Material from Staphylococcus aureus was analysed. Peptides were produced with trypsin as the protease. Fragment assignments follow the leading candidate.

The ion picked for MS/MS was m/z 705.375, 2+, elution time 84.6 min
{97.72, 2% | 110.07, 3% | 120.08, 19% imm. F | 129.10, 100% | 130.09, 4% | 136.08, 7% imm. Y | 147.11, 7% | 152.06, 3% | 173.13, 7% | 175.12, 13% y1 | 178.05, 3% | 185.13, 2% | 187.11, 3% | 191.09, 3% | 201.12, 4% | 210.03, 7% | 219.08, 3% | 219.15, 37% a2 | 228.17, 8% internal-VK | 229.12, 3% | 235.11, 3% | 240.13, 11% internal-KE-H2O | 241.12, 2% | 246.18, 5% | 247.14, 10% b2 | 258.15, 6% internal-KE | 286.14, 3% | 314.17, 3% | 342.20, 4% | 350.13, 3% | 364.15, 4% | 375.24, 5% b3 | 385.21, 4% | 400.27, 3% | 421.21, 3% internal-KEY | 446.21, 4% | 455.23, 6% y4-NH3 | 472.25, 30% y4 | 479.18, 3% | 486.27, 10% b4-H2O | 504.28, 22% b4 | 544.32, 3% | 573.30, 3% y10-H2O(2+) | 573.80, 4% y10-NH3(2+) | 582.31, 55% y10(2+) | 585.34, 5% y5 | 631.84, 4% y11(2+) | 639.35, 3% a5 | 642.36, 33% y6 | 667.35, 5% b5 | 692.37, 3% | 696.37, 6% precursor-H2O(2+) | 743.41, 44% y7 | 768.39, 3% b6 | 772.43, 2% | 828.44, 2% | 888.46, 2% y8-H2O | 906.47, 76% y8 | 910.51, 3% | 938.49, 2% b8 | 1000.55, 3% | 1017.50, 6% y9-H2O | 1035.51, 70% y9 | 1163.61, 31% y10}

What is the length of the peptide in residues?
Number of residues: 12.

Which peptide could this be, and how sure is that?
{"FVKEYTGLPAER": "confident, 99%"}

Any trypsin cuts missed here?
Missed after K3; count 1.

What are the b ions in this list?
b2, b3, b4, b5, b6 and b8.

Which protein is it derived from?
L-lactate dehydrogenase 2 (ldh2, P65258), residues 131 to 142.

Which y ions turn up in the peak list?
y1, y4, y5, y6, y7, y8, y9, y10 and y11.